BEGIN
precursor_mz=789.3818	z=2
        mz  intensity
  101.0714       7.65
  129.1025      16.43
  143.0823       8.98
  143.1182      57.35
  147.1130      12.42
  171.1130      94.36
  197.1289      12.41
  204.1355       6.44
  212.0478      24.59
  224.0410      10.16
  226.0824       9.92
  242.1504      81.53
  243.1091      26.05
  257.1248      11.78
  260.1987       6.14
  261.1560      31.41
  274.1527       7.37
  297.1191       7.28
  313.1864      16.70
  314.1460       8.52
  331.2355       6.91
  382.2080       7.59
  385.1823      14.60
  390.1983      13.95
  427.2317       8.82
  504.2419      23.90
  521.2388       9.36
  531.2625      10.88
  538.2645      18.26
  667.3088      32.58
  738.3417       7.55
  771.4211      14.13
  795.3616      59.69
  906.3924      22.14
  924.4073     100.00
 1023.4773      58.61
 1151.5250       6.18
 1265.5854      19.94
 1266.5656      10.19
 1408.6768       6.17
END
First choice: AVAANQVEGAYNEGGK - 99%
Modified residues: none; Calculated monoisotopic mass: 1576.7481 Da; Matched intensity: 84%; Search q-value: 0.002; From protein: Aryl-phospho-beta-D-glucosidase BglH (bglH, P40740); Taxon: Bacillus subtilis; Precursor neutral mass: 1576.749 Da; Termini: one end was not made by the enzyme; Order not fixed by the main ion series: A1-V2
Fragment ions: 147.1130 y1, 204.1355 y2, 261.1560 y3, 390.1983 y4, 504.2419 y5, 667.3088 y6, 738.3417 y7, 795.3616 y8, 924.4073 y9, 1023.4773 y10, 1151.5250 y11, 1265.5854 y12, 171.1130 b2, 242.1504 b3, 313.1864 b4, 427.2317 b5, 129.1025 y1-H2O, 906.3924 y9-H2O, 538.2645 b6-NH3, 143.1182 a2, 143.0823 internal AA, 243.1091 internal NQ, 257.1248 internal AAN, 314.1460 internal ANQ, 385.1823 internal AANQ, 101.0714 Q immonium

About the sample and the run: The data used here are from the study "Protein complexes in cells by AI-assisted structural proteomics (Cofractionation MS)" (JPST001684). Source species: Bacillus subtilis subsp. subtilis str. 168. Conditions of this sample: strain: 168. Proteins were digested with trypsin. Mass spectrometer used: Q Exactive.